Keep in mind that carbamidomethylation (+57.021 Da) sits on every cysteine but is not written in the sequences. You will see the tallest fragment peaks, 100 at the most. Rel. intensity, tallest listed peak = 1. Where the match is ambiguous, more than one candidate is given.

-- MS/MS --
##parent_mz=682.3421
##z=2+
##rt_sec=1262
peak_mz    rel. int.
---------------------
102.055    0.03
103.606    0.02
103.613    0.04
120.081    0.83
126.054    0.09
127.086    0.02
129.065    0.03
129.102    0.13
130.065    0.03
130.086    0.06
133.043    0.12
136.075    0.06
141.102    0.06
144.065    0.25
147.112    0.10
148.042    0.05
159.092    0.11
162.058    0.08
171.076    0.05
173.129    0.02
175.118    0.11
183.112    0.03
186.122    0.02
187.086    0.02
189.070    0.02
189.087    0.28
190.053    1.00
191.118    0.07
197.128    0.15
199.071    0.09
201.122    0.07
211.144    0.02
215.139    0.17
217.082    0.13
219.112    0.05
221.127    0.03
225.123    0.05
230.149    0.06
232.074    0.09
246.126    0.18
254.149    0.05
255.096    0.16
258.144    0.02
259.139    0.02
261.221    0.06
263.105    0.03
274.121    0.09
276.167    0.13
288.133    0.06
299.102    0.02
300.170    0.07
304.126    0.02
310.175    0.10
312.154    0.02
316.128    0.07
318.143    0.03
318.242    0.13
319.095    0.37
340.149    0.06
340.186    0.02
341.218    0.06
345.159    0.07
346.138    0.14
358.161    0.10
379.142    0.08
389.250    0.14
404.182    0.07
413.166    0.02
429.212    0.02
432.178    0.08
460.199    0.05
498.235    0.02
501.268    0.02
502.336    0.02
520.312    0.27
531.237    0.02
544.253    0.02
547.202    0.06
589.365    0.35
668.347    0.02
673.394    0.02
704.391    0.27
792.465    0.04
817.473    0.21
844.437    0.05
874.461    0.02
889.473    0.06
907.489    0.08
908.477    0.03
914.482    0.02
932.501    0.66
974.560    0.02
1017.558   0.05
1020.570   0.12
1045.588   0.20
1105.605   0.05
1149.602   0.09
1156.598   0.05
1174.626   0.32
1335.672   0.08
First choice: (+42.01)-M(+15.99)EIDLDSIITR
Match confidence: 99%
Modified residues: acetylation on the N-terminus and oxidation on M1; Elemental formula: C57H98N14O22S; Theoretical neutral mass: 1362.6701 Da; Precursor mass error: -0.3 ppm; Protein: Serine/threonine-protein phosphatase PP1 (pppB, O15757); Residues the ladder does not order: none
Explained peaks:
102.055 → imm. E
162.058 → a1
175.118 → y1
190.053 → b1
255.096 → b2-64
259.139 → y2-17
276.167 → y2
319.095 → b2
340.149 → EID-18 internal
358.161 → EID internal
389.250 → y3
404.182 → a3
432.178 → b3
502.336 → y4
547.202 → b4
589.365 → y5
704.391 → y6
817.473 → y7
932.501 → y8
1045.588 → y9
1174.626 → y10

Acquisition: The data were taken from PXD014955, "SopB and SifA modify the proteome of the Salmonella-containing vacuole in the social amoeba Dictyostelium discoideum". Organisms in this study: Dictyostelium discoideum and Salmonella enterica subsp. enterica serovar Typhimurium str. 14028S. The study asks how the Salmonella Typhimurium effectors SopB and SifA remodel the Salmonella-containing vacuole in the amoeba Dictyostelium discoideum. Fractions enriched in the vacuoles were isolated from amoebae infected with wild-type, sopB or sifA bacteria and analysed by gel-fractionated shotgun proteomics. The sample: fraction: gel slice 7. Enzymatic digestion was performed using trypsin. Data were collected with HCD fragmentation on Q Exactive.